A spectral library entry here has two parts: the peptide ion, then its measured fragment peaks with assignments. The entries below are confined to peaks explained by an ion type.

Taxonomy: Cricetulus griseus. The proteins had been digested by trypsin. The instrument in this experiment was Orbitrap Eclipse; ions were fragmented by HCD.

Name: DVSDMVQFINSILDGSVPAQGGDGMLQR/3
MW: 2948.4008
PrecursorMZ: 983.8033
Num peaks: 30
215.103 5 b2
303.178 2 y2
315.166 3 internal-INS
417.163 3 b4
428.253 2 internal-INSI
472.216 6 y9-H2O++
481.223 2 y9++
530.186 3 b5-H2O
548.201 5 b5
565.275 27 y11++
604.319 11 y5
614.804 4 y12++
647.267 9 b6
775.332 4 b7
776.369 5 y7
833.395 15 y8
922.397 7 b8
944.428 2 y9-NH3
961.446 7 y9
1005.494 3 y20-H2O++
1032.485 6 y10
1035.473 7 b9
1112.518 3 y11-NH3
1129.538 100 y11
1218.566 3 b11-H2O
1228.603 4 y12
1236.568 5 b11
1332.628 3 b12-NH3
1372.655 5 y14
1487.700 3 y15
Confidence in the match: very high

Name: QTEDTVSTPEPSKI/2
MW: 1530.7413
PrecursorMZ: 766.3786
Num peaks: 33
185.092 28 internal-PS
202.118 12 a2
212.103 14 b2-H2O
213.086 15 b2-NH3
216.134 8 internal-SK
230.113 24 b2
260.197 16 y2
313.187 48 internal-PSK
342.130 10 b3-NH3
347.228 7 y3
426.269 7 y4-H2O
444.281 100 y4
456.172 13 b4-H2O
457.155 14 b4-NH3
557.221 7 b5-H2O
558.202 43 b5-NH3
656.286 10 b6-H2O
657.277 9 b6-NH3
670.375 70 y6
700.829 7 b13++
743.318 7 b7-H2O
757.372 65 parent-H2O++
757.873 85 parent-H2O++ isotope
771.422 24 y7
844.366 9 b8-H2O
858.454 87 y8
957.523 27 y9
1058.575 20 y10
1070.456 21 b10-H2O
1173.588 20 y11
1302.646 27 y12
1403.676 7 y13
1404.684 7 y13 isotope
Confidence in the match: very high

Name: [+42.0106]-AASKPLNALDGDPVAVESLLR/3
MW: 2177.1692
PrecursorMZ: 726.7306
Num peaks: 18
175.119 18 y1
185.092 14 b2
268.165 12 internal-PVA
398.219 12 b8++
488.322 15 y4
492.297 57 y9++
617.366 32 y5
624.336 11 internal-PLNALD
646.818 13 b13++
724.399 18 b7
787.464 86 y7
795.442 24 b8
886.533 31 y8
908.524 12 b9
983.586 100 y9
1155.636 19 y11
1195.593 65 b12
1270.666 24 y12
Confidence in the match: very high